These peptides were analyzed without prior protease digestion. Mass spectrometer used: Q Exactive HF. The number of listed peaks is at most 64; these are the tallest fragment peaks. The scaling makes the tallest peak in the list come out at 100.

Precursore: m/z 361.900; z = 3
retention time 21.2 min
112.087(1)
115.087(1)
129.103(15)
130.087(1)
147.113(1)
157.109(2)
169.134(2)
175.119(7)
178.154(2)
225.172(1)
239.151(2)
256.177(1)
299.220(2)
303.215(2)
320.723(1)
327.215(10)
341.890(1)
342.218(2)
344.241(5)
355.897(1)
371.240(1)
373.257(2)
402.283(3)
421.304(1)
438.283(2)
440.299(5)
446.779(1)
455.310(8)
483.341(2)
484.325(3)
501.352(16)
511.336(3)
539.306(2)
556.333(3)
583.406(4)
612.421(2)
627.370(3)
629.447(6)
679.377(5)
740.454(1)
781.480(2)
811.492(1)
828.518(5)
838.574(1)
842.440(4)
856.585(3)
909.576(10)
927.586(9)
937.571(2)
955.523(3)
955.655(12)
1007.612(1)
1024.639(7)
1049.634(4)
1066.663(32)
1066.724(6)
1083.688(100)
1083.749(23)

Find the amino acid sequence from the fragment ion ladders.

Neutral mass 1082.678 Da (precursor m/z 361.900, 3+).

y ions read from the C-terminal end; the starting point is water plus a proton (19.018):
y1 175.119: +156.101 = R
y2 303.215: +128.096 = K
y(n) 828.518: +525.303 = an open gap
y(n) 927.586: +99.068 = V
MH+ minus the last y ion: 156.10 = R

The b series goes from the N-terminus, and its starting value is a proton (1.007):
b2 256.177: +255.170 = possibly R + V
b3 327.215: +71.038 = A
b4 440.299: +113.084 = L/I
b5 511.336: +71.037 = A
b7 781.480: +270.144 = possibly N + R
b8 909.576: +128.096 = K
MH+ - H2O - last b ion: 156.10 = R

What the steps support is RVALA[270.144]KR; they leave the rest open. L is written for L/I.

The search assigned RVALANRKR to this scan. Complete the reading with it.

The gap of 270.144 is NR, calculated 270.144.
The whole peptide comes to 1082.678 Da, against 1082.678 measured.

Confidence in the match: near certain, 99%
Peaks accounted for: R-NH3 immonium (112.087); y1-H2O (157.109); y1 (175.119); b2-NH3 (239.151); b2 (256.177); a3 (299.220); y2 (303.215); b3 (327.215); precursor-H2O³⁺ (355.897); b4 (440.299); b8-NH3²⁺ (446.779); a5 (483.341); b5 (511.336); y4-NH3 (556.333); y5-NH3 (627.370); y6-NH3 (740.454); b7 (781.480); y7-NH3 (811.492); y7 (828.518); b8 (909.576); y8 (927.586); precursor (1083.688)
Probably mixed in: RLGKKVRVK, 3+, precursor 361.92. Ions: y1 (147.113); y3 (402.283); b4 (455.310); y4 (501.352); b5 (583.406); y5 (629.447); b7 (838.574)